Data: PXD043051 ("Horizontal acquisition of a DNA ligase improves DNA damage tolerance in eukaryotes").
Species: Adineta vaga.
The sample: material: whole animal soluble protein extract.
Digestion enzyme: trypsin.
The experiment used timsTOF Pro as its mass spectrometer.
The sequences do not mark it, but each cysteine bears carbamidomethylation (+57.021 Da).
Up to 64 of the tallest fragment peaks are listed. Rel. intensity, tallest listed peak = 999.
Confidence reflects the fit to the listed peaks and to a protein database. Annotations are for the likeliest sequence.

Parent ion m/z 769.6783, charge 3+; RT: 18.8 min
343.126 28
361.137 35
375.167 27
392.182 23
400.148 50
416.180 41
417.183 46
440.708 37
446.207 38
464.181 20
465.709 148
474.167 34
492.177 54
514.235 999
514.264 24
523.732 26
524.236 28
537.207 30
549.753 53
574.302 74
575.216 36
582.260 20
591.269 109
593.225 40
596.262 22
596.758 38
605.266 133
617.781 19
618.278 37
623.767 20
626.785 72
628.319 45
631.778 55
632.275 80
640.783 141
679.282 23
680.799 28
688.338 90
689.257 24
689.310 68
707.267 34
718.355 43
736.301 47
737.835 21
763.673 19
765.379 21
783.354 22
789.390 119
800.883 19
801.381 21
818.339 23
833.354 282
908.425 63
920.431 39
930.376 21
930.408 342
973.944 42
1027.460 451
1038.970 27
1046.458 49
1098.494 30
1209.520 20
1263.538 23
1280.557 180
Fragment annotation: 400.148 y3, 537.207 y4, 679.282 y6, 736.301 y7, 833.354 y8, 417.183 y8^2, 930.408 y9, 465.709 y9^2, 1027.460 y10, 514.235 y10^2, 1098.494 y11, 549.753 y11^2, 800.883 y15^2, 908.425 y17^2, 973.944 y18^2, 361.137 b4, 492.177 b5, 593.225 b6, 707.267 b7, 1046.458 b10, 523.732 b10^2, 1209.520 b11, 605.266 b11^2, 1280.557 b12, 640.783 b12^2, 689.310 b13^2, 737.835 b14^2, 343.126 b4-H2O, 474.167 b5-H2O, 575.216 b6-H2O, 689.257 b7-H2O, 818.339 b8-NH3, 596.262 b11-H2O^2, 596.758 b11-NH3^2, 1263.538 b12-NH3, 631.778 b12-H2O^2, 632.275 b12-NH3^2, 680.799 b13-NH3^2, 464.181 a5, 763.673 precursor-H2O^3, 375.167 int. PNY, 446.207 int. PNYA, 524.236 b10^2 isotope, 801.381 y15^2 isotope
First choice: SGSQ(deam)MTNKPNYAPPPGAAHHDE
Conf.: probable, 95%
Formula: C97H143N29O35S; Theoretical neutral mass: 2306.0022 Da; Precursor error: +4.7 ppm; Intensity explained: 81%; Bond coverage: 13 of 21; Precursor neutral mass: 2306.013 Da; Order not fixed by the main ion series: S1-Q4, K8-N10, H20-E22